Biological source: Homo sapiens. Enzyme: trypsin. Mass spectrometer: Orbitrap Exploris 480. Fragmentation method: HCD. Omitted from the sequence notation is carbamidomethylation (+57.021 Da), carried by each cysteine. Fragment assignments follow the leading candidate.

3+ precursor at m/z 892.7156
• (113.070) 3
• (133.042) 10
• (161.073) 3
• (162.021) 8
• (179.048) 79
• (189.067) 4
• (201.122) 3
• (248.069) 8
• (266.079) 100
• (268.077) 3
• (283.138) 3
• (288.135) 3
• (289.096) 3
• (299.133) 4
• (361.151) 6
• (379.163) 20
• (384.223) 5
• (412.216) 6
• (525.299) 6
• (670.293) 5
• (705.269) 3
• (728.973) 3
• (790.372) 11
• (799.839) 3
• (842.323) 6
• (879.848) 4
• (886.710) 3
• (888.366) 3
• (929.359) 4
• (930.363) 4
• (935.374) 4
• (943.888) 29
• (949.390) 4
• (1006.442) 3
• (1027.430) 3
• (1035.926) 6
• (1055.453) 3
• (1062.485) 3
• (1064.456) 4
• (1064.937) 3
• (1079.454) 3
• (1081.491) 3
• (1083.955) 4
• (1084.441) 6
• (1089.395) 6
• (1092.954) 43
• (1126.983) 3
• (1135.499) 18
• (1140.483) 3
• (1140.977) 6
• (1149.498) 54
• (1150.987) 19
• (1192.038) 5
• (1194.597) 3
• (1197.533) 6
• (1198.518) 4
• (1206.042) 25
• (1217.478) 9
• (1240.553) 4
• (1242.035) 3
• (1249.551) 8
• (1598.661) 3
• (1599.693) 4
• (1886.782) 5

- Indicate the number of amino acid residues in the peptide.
  It has 24 residues.

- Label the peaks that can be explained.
  179.048 → y1 +C
266.079 → y2 +S
379.163 → y3 +L
790.372 → y8
189.067 → b2 +GM
288.135 → b3 +V
705.269 → b6 +CQE
842.323 → b7 +H
929.359 → b8 +S
1089.395 → b9 +C
1217.478 → b10 +K
1598.661 → b14
799.839 → b14++
879.848 → b15++ +C
1886.782 → b16 +Q
943.888 → b16++
1035.926 → b18++ +PS
1064.456 → b19++ +G
1092.954 → b20++ +G
1149.498 → b21++ +I
1206.042 → b22++ +L
1249.551 → b23++ +S
248.069 → y2-H2O
361.151 → y3-H2O
935.374 → b16-NH3++
1027.430 → b18-NH3++
1055.453 → b19-H2O++
1083.955 → b20-H2O++
1084.441 → b20-NH3++
1140.483 → b21-H2O++
1140.977 → b21-NH3++
1197.533 → b22-NH3++
1240.553 → b23-H2O++
161.073 → a2
886.710 → precursor-H2O+++
201.122 → internal-LS
283.138 → internal-PGQ
289.096 → internal-CQ
299.133 → internal-PSGG
412.216 → internal-PSGGI
525.299 → internal-PSGGIL
670.293 → internal-PGQVCQ
133.042 → imm(C(cam))
930.363 → b8 M+1

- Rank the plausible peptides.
  GMVCQEHSCKPGQVCQPSGGILSC - 99%

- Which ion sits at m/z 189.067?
  m/z 189.067 = b2; the first 2 residues (GM), charge 1+.

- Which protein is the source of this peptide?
  IgGFc-binding protein (FCGBP, Q9Y6R7), residues 1616 to 1639.